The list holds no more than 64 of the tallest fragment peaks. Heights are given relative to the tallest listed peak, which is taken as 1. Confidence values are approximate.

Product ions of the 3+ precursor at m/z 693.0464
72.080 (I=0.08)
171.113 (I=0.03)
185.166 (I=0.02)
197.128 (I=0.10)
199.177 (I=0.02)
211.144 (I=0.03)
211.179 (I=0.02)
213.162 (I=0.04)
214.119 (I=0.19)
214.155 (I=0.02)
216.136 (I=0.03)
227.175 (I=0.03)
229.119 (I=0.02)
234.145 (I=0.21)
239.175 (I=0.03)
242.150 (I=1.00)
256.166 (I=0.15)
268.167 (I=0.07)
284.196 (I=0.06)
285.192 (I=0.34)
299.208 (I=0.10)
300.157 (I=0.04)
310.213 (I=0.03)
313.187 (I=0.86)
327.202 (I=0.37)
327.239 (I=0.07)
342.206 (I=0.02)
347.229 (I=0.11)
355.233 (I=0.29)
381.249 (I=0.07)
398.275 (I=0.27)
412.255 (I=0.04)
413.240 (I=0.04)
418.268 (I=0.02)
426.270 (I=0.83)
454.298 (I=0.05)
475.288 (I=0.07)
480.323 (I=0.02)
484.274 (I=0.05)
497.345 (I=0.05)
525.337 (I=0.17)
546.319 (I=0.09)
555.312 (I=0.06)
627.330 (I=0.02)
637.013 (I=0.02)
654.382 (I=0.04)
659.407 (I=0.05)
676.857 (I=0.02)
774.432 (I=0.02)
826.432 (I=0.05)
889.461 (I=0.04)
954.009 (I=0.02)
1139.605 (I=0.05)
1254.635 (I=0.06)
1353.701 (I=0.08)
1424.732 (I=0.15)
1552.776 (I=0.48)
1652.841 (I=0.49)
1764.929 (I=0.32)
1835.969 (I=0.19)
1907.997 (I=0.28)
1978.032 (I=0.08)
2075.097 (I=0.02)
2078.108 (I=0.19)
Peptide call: VAAALVEAVNHIDDIAGALSK
Confidence: high
Alternatives: none found
Modifications: none
Chemical formula: C91H153N25O30
Precursor mass error: -2.0 ppm
Explained intensity: 76%
Bonds covered: 18 of 20
Neutral mass: 2076.117 Da
Peak annotations:
y2: 234.145
y3: 347.229
y4: 418.268
y5: 475.288
y6: 546.319
y7: 659.407
y8: 774.432
y9: 889.461
y11: 1139.605
y12(2+): 627.330
y13(2+): 676.857
y15: 1552.776
y16(2+): 826.432
y17: 1764.929
y18: 1835.969
y19(2+): 954.009
y20: 1978.032
b2: 171.113
b3: 242.150
b4: 313.187
b5: 426.270
b6: 525.337
b7: 654.382
y2-18: 216.136
a3: 214.155
a4: 285.192
a5: 398.275
a6: 497.345
int VN: 214.119
int VE: 229.119
int AAL: 256.166
int ALV: 284.196
int VEA: 300.157
int AAAL: 327.202
int AALV: 355.233
int ALVE: 413.240
imm. V: 72.080

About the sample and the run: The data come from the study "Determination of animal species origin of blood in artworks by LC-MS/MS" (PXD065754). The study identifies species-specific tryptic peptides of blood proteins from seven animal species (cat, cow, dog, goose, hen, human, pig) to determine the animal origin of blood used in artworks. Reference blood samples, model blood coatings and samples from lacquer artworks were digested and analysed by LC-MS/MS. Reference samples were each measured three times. Sample conditions: extract: tryptic peptide digest. enzyme=trypsin. Data acquired on timsTOF HT.